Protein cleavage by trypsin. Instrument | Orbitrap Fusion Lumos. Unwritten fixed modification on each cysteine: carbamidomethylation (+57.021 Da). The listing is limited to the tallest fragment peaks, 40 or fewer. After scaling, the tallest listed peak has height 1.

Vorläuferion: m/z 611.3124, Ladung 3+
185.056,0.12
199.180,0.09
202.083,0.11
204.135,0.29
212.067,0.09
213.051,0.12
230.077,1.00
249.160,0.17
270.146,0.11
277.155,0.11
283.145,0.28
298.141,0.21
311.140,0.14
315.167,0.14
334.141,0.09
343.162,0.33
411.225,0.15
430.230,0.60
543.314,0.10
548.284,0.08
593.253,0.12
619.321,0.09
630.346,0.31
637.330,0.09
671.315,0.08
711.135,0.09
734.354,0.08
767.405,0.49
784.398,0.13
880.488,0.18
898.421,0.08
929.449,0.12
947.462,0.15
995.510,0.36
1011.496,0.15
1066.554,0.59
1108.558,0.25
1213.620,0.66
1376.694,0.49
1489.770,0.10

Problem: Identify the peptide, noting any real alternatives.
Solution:
#1 DNLLYFADLHSLPEGK, 99%

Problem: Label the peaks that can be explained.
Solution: b2 230.077, y11 1213.620, y4 430.230, y10 1066.554, y12 1376.694, y7 767.405, y9 995.510, b3 343.162, y6 630.346, y2 204.135, internal-YF-CO 283.145, y8 880.488, internal-LY-CO 249.160, a3 315.167, internal-YF 311.140, b2-NH3 213.051, a2 202.083, internal-LY 277.155, y13 1489.770, y5 543.314, internal-FAD 334.141, b2-H2O 212.067

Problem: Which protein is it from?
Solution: Peptidase S9A N-terminal domain-containing protein (g.32888, A0A1B6ETM9, Cuerna arida), residues 342 to 357; the same sequence is also encoded elsewhere (other genes: 1).

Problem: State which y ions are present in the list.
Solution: y2, y4, y5, y6, y7, y8, y9, y10, y11, y12 and y13.